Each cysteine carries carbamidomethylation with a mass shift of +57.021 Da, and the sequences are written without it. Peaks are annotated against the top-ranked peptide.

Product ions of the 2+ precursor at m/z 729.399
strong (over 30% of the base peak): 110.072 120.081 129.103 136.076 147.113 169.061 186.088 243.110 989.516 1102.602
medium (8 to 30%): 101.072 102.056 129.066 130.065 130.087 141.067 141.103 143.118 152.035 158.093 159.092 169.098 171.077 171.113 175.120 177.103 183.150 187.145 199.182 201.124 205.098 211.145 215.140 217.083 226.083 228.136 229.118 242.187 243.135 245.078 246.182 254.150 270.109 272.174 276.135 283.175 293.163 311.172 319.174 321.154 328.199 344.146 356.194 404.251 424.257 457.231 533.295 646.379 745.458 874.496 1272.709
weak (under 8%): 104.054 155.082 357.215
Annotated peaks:
m/z 147.11: y1+ +K
m/z 246.18: y2+ +V
m/z 404.25: y4+ +SA
m/z 533.30: y5+ +E
m/z 646.38: y6+ +I
m/z 874.50: y8+ +EV
m/z 989.52: y9+ +D
m/z 1102.60: y10+ +L
m/z 1272.71: y12+ +GL
m/z 186.09: b2+ +GQ
m/z 243.11: b3+ +G
m/z 356.19: b4+ +L
m/z 129.10: y1-H2O+
m/z 130.09: y1-NH3+
m/z 169.06: b2-NH3+
m/z 226.08: b3-NH3+
m/z 158.09: a2+
m/z 328.20: a4+
m/z 344.15: internal-DEV
m/z 457.23: internal-LDEV
m/z 101.07: immonium Q
m/z 102.06: immonium E
Sequences that fit: {"GQGLLDEVIESAVK": "confident, 99%"}
Elemental formula: C63H108N16O23 | Calculated monoisotopic mass: 1456.7773 Da | Cleavages seen: 10 of 13 | Order not fixed by the main ion series: G1-Q2, E7-V8, S11-A12

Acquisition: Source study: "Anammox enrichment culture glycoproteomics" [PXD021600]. Organisms in this study: Candidatus Kuenenia stuttgartensis and Candidatus Brocadia sapporoensis. Experimental condition: material: enrichment culture biomass. The proteins were cleaved with trypsin. The instrument was Q Exactive, and the fragmentation method was HCD.